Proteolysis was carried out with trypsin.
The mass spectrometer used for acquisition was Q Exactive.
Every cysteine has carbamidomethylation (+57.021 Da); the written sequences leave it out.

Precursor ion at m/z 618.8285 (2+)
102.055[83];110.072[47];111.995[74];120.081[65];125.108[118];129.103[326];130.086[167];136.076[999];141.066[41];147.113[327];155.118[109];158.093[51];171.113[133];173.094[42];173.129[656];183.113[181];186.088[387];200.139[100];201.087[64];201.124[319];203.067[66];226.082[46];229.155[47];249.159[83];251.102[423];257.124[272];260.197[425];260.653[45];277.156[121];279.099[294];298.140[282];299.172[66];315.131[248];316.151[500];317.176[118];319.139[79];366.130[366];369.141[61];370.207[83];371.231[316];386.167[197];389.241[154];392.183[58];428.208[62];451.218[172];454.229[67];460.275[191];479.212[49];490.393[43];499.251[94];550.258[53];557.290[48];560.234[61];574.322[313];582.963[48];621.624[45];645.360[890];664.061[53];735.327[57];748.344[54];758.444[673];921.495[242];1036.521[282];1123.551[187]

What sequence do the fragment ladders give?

The precursor's neutral mass is 1235.642 Da, given m/z 618.8285 and charge 2+.

Series: y; read from: C-terminus; start: water plus a proton (19.018):
y1 147.113: +128.095 = K
y2 260.197: +113.084 = L/I
y3 389.241: +129.044 = E
y4 460.275: +71.034 = A
y5 574.322: +114.047 = N
y6 645.360: +71.038 = A
y7 758.444: +113.084 = L/I
y8 921.495: +163.051 = Y
y9 1036.521: +115.026 = D
y10 1123.551: +87.030 = S
From the end of the y ladder to the whole peptide (MH+): 113.10 = L/I

b ladder as read from the N-terminus, with a proton (1.007) as the base:
b2 201.124: +200.117 = a mass that would fit L/I + S, or T + V
b3 316.151: +115.027 = D
b4 479.212: +163.061 = Y

We match the spectrum to LSDYLANAEIK, calculated mass 1235.640 Da. Telling L from I takes more than these masses.

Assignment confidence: 99%
Assignments: Imm-E (102.055); y1-H2O (129.103); y1-NH3 (130.086); Imm-Y (136.076); y1 (147.113); internal AN-CO (158.093); internal AE-CO (173.094); a2 (173.129); b2-H2O (183.113); internal AN (186.088); internal AE (201.087); b2 (201.124); internal SD (203.067); internal YL-CO (249.159); internal DY-CO (251.102); internal ANA (257.124); y2 (260.197); internal YL (277.156); internal DY (279.099); b3-H2O (298.140); internal LAN (299.172); internal NAE (315.131); b3 (316.151); internal SDY (366.130); internal LANA (370.207); y3-H2O (371.231); internal ANAE (386.167); y3 (389.241); internal DYL (392.183); a4 (451.218); y4 (460.275); b4 (479.212); y5-NH3 (557.290); y5 (574.322); y6 (645.360); y7 (758.444); y8 (921.495); y9 (1036.521); y10 (1123.551)